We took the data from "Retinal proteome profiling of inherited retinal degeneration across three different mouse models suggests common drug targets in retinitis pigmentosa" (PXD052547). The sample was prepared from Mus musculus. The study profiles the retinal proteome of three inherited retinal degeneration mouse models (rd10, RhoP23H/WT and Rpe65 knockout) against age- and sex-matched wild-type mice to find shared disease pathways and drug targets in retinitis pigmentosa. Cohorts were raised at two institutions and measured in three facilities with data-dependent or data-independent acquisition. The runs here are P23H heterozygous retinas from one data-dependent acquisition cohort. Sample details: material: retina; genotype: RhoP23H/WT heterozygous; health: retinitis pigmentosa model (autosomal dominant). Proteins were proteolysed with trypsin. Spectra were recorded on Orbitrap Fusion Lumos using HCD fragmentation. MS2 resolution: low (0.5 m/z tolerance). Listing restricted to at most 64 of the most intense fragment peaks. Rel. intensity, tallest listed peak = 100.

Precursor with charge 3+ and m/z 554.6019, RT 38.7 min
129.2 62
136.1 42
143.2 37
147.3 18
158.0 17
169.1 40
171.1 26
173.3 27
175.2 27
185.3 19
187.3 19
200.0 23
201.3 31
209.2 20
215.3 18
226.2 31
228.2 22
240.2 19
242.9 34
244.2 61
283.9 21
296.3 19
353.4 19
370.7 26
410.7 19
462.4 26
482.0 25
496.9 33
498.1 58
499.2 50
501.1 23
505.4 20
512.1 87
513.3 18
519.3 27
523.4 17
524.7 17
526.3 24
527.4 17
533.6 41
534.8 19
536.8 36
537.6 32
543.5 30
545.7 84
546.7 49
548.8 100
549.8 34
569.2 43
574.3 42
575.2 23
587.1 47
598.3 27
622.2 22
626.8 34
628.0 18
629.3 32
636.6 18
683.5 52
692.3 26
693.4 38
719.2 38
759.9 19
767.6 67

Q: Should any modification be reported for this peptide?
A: Yes, list carbamidomethylation on C8 and carbamidomethylation on C11.

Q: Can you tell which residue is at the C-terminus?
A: It is arginine (R).

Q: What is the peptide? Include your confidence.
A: {"KPALSLEC(cam)GHC(cam)SFR": 0.99}

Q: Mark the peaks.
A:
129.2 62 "unassigned"
136.1 42 "unassigned"
143.2 37 "unassigned"
147.3 18 "unassigned"
158.0 17 "unassigned"
169.1 40 "unassigned"
171.1 26 "unassigned"
173.3 27 "unassigned"
175.2 27 "y1"
185.3 19 "unassigned"
187.3 19 "unassigned"
200.0 23 "unassigned"
201.3 31 "unassigned"
209.2 20 "b2-NH3"
215.3 18 "unassigned"
226.2 31 "b2"
228.2 22 "unassigned"
240.2 19 "unassigned"
242.9 34 "unassigned"
244.2 61 "unassigned"
283.9 21 "unassigned"
296.3 19 "unassigned"
353.4 19 "unassigned"
370.7 26 "b7++"
410.7 19 "unassigned"
462.4 26 "y7++"
482.0 25 "unassigned"
496.9 33 "unassigned"
498.1 58 "unassigned"
499.2 50 "unassigned"
501.1 23 "unassigned"
505.4 20 "unassigned"
512.1 87 "y13+++"
513.3 18 "unassigned"
519.3 27 "unassigned"
523.4 17 "unassigned"
524.7 17 "unassigned"
526.3 24 "unassigned"
527.4 17 "unassigned"
533.6 41 "unassigned"
534.8 19 "unassigned"
536.8 36 "unassigned"
537.6 32 "unassigned"
543.5 30 "unassigned"
545.7 84 "unassigned"
546.7 49 "unassigned"
548.8 100 "precursor-H2O+++"
549.8 34 "unassigned"
569.2 43 "y4"
574.3 42 "unassigned"
575.2 23 "unassigned"
587.1 47 "unassigned"
598.3 27 "unassigned"
622.2 22 "unassigned"
626.8 34 "y10++"
628.0 18 "unassigned"
629.3 32 "unassigned"
636.6 18 "unassigned"
683.5 52 "y11++"
692.3 26 "unassigned"
693.4 38 "unassigned"
719.2 38 "y12++"
759.9 19 "unassigned"
767.6 67 "y13++"

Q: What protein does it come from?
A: Chromosome alignment-maintaining phosphoprotein 1 (Champ1, Q8K327), residues 9 to 22.

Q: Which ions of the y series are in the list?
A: y1, y4, y7, y10, y11, y12 and y13.

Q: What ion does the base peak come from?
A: m/z 548.8 = precursor-H2O+++; the whole peptide after loss of water.

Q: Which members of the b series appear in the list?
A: b2 and b7.